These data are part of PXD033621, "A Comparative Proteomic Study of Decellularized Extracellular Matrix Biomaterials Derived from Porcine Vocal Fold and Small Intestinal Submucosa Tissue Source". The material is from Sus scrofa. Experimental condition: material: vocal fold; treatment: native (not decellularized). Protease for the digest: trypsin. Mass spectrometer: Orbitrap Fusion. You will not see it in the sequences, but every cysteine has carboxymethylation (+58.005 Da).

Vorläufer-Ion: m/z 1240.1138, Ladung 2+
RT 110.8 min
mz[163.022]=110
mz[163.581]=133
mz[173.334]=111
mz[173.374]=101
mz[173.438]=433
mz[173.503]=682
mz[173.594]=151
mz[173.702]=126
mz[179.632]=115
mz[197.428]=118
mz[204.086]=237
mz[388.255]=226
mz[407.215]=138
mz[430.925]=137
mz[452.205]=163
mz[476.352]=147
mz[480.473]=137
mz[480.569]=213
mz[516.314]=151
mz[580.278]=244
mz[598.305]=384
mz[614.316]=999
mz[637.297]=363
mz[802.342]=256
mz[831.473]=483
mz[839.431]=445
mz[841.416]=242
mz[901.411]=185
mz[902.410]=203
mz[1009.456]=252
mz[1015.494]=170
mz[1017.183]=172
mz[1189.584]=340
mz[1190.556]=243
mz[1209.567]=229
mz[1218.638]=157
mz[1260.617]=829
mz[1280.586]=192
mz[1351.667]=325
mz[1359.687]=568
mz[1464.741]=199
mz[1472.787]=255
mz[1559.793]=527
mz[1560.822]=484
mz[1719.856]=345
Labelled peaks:
y5	637.297
y9	1009.456
b10	1015.494
y11	1209.567
y13	1351.667
y14	1464.741
y17	1719.856
ID: AIQMTQSPASLAASLGDTVSITCR
How sure: 90%
Also possible: none close
Mass error: +1.5 ppm | Backbone bonds with an ion: 6 of 23 | Order not fixed by the main ion series: A1-S7, P8-S10, S14-L15, G16-V19, S20-R24